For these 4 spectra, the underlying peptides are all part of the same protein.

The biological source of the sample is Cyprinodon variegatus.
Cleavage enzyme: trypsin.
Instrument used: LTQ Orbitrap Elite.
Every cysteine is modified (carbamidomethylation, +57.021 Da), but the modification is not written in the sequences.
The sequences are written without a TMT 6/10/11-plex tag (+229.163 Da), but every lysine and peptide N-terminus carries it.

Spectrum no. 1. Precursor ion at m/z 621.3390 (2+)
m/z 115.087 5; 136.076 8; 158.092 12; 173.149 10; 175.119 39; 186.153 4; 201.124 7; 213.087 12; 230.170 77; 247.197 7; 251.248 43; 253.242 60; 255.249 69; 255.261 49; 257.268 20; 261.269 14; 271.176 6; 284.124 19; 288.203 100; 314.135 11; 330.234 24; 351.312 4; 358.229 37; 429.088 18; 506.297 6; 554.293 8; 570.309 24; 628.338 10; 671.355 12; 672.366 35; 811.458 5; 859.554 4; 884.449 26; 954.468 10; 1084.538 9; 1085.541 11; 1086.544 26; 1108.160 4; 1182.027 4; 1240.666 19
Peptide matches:
- QPDTPADLR (near certain)
Annotated peaks: 175.119 -> y1, 288.203 -> y2, 672.366 -> y6, 884.449 -> y8, 358.229 -> b1, 570.309 -> b3, 671.355 -> b4, 954.468 -> b7, 158.092 -> y1-NH3, 271.176 -> y2-NH3, 554.293 -> y5-NH3, 330.234 -> a1, 284.124 -> internal PAD, 314.135 -> internal PDT, 230.170 -> tag ion

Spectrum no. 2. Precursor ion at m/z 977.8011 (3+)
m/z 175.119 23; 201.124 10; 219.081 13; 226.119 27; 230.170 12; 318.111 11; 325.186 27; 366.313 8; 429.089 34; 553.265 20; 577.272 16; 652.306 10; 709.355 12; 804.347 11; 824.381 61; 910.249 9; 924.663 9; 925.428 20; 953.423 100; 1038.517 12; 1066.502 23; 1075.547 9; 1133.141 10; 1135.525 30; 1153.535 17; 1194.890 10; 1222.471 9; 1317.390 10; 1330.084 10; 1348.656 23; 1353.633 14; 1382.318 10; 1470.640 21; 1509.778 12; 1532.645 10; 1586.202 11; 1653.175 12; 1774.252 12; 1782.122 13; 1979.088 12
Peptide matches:
- YCVGDEISMADICLVPQVYNAER (near certain)
Annotated peaks: 175.119 -> y1, 652.306 -> y5, 1075.547 -> y9, 1348.656 -> y11, 553.265 -> b2, 709.355 -> b4, 824.381 -> b5, 953.423 -> b6, 1066.502 -> b7, 1153.535 -> b8, 1470.640 -> b11, 1135.525 -> b8-H2O, 925.428 -> a6, 1038.517 -> a7, 201.124 -> internal IS, 219.081 -> internal SM, 226.119 -> internal PQ, 318.111 -> internal MAD, 325.186 -> internal VPQ, 230.170 -> tag ion

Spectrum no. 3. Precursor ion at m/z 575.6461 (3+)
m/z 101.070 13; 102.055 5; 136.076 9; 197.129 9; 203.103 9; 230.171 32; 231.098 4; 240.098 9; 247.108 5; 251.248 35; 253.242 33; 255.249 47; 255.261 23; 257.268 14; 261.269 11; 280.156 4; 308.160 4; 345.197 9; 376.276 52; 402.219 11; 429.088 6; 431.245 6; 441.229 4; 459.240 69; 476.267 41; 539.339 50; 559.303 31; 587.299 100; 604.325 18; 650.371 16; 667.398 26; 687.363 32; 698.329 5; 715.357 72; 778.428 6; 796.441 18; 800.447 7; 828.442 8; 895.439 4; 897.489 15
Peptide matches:
- DGGQQLTEQYK (near certain)
Annotated peaks: 376.276 -> y1, 539.339 -> y2, 667.398 -> y3, 796.441 -> y4, 897.489 -> y5, 345.197 -> b1, 402.219 -> b2, 459.240 -> b3, 587.299 -> b4, 715.357 -> b5, 828.442 -> b6, 650.371 -> y3-NH3, 778.428 -> y4-H2O, 441.229 -> b3-H2O, 698.329 -> b5-NH3, 431.245 -> a3, 559.303 -> a4, 687.363 -> a5, 800.447 -> a6, 203.103 -> internal TE-CO, 231.098 -> internal TE, 101.070 -> immonium Q, 102.055 -> immonium E, 136.076 -> immonium Y, 230.171 -> tag ion

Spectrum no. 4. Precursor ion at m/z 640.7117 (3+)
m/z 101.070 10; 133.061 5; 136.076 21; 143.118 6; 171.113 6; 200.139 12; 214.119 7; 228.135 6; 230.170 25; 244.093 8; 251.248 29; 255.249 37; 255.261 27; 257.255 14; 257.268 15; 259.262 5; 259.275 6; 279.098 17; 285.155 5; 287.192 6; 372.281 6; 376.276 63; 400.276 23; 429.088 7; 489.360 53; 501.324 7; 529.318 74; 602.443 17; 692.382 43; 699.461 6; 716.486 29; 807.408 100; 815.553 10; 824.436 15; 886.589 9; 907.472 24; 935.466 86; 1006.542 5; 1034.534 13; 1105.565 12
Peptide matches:
- GIEYDQVAVNLIK (near certain)
Annotated peaks: 376.276 -> y1, 489.360 -> y2, 602.443 -> y3, 716.486 -> y4, 815.553 -> y5, 886.589 -> y6, 287.192 -> b1, 400.276 -> b2, 529.318 -> b3, 692.382 -> b4, 807.408 -> b5, 935.466 -> b6, 1034.534 -> b7, 1105.565 -> b8, 699.461 -> y4-NH3, 372.281 -> a2, 501.324 -> a3, 907.472 -> a6, 1006.542 -> a7, 143.118 -> internal VA-CO, 171.113 -> internal VA, 200.139 -> internal QV-CO, 214.119 -> internal VN, 228.135 -> internal QV, 244.093 -> internal DQ, 279.098 -> internal YD, 285.155 -> internal AVN, 101.070 -> immonium Q, 136.076 -> immonium Y, 230.170 -> tag ion

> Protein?
Maleylacetoacetate isomerase (A0A3Q2EJS9).

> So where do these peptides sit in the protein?
GIEYDQVAVNLIK (29-41), DGGQQLTEQYK (42-52), YCVGDEISMADICLVPQVYNAER (153-175), QPDTPADLR (207-215).

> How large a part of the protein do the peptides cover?
They account for 56 of the protein's 216 residues (26%).